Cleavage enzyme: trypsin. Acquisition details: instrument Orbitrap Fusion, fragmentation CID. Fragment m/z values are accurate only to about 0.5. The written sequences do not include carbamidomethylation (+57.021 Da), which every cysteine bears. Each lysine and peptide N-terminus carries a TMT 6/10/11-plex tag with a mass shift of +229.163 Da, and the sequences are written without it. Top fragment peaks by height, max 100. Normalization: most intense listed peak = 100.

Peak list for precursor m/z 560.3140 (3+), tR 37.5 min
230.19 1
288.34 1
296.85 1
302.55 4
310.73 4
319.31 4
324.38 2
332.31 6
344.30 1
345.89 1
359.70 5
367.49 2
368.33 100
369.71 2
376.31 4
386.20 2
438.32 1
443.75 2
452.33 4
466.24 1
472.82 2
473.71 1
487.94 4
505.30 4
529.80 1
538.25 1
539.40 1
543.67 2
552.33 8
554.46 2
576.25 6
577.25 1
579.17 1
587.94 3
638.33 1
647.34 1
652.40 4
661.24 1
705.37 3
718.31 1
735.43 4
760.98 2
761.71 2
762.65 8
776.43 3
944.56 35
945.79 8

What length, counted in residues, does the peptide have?
11 residues in total.

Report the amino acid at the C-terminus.
It is lysine (K).

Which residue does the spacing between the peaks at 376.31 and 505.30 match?
The step is 128.99; glutamate (E) has residue mass 129.04 and matches it.

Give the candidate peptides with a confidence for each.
{"RPHDPAAEAEK": "very strong"}

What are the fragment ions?
b4++ (368.33), y7 (944.56), b8++ (552.33), y3 (576.25), b6++ (452.33), b7++ (487.94), y1 (376.31), b3++ (310.73), y2 (505.30), b4 (735.43), b10++ (652.40), y4 (705.37), y5 (776.43), b9++ (587.94), parent-H2O+++ (554.46), y3 13C (577.25)

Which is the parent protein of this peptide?
RRM domain-containing protein (PAPYR_895, A0ABQ8UY22), residues 146 to 156.